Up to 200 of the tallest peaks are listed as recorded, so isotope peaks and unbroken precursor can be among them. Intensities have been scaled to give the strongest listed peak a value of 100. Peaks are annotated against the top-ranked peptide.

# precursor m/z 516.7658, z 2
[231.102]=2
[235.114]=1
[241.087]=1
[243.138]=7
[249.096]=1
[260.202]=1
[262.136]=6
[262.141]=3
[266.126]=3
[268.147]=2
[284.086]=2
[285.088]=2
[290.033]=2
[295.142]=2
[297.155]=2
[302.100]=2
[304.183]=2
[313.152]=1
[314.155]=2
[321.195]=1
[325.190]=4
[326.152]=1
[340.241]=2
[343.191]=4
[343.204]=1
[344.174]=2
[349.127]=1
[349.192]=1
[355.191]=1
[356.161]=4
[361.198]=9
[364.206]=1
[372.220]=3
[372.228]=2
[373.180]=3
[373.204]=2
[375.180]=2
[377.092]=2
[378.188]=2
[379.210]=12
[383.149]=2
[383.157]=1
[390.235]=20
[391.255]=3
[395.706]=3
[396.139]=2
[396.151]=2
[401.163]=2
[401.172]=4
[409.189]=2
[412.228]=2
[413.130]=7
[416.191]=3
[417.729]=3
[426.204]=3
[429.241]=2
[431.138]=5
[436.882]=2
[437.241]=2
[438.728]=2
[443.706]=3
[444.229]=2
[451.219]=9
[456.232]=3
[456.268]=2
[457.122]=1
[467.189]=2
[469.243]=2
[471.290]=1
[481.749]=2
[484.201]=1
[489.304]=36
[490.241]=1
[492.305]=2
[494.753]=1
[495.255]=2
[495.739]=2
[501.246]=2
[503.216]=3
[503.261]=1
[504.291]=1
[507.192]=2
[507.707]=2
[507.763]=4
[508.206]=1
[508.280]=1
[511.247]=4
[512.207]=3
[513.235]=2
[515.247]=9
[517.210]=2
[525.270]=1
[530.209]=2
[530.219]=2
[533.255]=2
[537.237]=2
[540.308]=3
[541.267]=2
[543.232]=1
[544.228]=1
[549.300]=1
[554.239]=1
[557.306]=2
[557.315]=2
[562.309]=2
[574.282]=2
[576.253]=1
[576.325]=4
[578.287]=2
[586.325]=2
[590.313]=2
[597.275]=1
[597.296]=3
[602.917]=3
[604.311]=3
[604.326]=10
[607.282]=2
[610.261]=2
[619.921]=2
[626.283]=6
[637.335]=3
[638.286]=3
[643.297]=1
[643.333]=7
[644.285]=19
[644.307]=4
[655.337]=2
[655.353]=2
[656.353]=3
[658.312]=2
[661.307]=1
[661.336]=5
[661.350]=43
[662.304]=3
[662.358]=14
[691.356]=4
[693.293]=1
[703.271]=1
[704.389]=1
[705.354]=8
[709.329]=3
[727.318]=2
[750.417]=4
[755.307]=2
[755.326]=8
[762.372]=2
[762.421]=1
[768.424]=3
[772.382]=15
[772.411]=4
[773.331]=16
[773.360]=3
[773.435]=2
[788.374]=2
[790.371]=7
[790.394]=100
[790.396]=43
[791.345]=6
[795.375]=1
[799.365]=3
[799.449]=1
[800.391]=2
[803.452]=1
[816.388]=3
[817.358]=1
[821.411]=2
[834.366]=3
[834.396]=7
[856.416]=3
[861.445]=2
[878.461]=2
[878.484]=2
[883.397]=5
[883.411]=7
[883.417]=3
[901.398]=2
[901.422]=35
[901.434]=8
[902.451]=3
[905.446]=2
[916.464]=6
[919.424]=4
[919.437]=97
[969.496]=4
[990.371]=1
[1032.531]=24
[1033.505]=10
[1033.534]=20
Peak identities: 243.138 b2, 262.141 y2, 284.086 internal EGD-H2O, 302.100 internal EGD, 372.220 y3-H2O, 373.204 y3-NH3, 390.235 y3, 395.706 y7^2+, 431.138 internal EEGD, 443.706 b8^2+, 451.219 y8-H2O^2+, 471.290 y4-H2O, 489.304 y4, 507.763 prec-H2O^2+, 544.228 b5, 586.325 y5-H2O, 604.326 y5, 643.297 b6, 643.333 y6-H2O, 661.350 y6, 662.358 y6 M+1, 772.382 y7-H2O, 773.360 y7-NH3, 790.394 y7, 901.422 y8-H2O, 919.437 y8
Shortlist:
1. IEEGDVKDK	0.99
Elemental formula: C43H73N11O18; Monoisotopic mass: 1031.5135 Da; Precursor error: +3.4 ppm; Intensity explained: 44%; Bond coverage: 8 of 8; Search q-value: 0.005; Organism: Chryseobacterium nematophagum; Measured neutral mass: 1031.517 Da; Peptide ends: one end was not made by the enzyme; Order taken from the database: none

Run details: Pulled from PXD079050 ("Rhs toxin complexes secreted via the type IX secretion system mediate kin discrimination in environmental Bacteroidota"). Biological source: Chryseobacterium nematophagum. Sample conditions: material: culture supernatant (secreted proteins); genotype: wild type; time: overnight culture; extract: TCA precipitation. The digesting enzyme was trypsin. Measured on timsTOF HT.